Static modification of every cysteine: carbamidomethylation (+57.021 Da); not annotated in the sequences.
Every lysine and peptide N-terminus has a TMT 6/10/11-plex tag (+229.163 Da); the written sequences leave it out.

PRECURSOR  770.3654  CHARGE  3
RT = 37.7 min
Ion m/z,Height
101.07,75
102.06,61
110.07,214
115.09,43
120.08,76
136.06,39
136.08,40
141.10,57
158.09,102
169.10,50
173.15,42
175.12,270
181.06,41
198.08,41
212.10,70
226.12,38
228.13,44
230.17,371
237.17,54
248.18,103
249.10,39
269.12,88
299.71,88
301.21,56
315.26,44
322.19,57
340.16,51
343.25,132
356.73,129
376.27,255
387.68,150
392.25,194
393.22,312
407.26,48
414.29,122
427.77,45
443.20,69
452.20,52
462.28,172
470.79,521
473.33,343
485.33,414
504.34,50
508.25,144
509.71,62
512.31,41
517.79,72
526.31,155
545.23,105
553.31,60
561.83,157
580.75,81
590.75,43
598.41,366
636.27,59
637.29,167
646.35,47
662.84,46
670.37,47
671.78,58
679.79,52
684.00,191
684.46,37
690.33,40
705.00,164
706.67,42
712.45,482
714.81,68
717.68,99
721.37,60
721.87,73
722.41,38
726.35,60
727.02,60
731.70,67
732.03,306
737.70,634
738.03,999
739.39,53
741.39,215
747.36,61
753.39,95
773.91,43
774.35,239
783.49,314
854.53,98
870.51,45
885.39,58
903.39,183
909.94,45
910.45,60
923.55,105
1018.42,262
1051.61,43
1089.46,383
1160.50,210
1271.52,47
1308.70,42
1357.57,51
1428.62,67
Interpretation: IAALNAAS[+79.9663]QAADEHEDAFR
Est. probability: 0.99
Modifications: phosphorylation on S8; Mass error: +2.4 ppm; Intensity explained: 61%; Bonds covered: 17 of 18; Taxon: Danio rerio
Fragment assignments: 101.07 is imm. Q; 102.06 is imm. E; 110.07 is imm. H; 120.08 is imm. F; 158.09 is y1-NH3; 175.12 is y1; 228.13 is LN internal; 230.17 is tag ion; 315.26 is a1; 322.19 is y2; 343.25 is b1; 387.68 is y6(2+); 393.22 is y3; 414.29 is b2; 443.20 is y7-H2O(2+); 452.20 is y7(2+); 485.33 is b3; 508.25 is y4; 509.71 is y8(2+); 545.23 is y9(2+); 580.75 is y10(2+); 598.41 is b4; 636.27 is y11-NH3(2+); 637.29 is y5; 684.46 is a5; 712.45 is b5; 714.81 is y13-H3PO4(2+); 737.70 is parent-H3PO4(3+); 738.03 is parent-H3PO4(3+)+i; 774.35 is y6; 783.49 is b6; 854.53 is b7; 885.39 is y7-H2O; 903.39 is y7; 909.94 is b16-H3PO4(2+); 910.45 is b16-H3PO4(2+)+i; 923.55 is b8-H3PO4; 1018.42 is y8; 1051.61 is b9-H3PO4; 1089.46 is y9; 1160.50 is y10; 1271.52 is y11-NH3; 1308.70 is b12-H3PO4; 1357.57 is y12-H3PO4; 1428.62 is y13-H3PO4

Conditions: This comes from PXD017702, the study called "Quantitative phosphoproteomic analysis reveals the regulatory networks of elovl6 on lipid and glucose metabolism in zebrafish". Species: Danio rerio. Conditions of this sample: material: liver; extract: IMAC phosphopeptide enrichment; tmt mix: wild type and elovl6 knockout livers. The enzyme used for digestion was trypsin. Acquisition: HCD on Q Exactive Plus.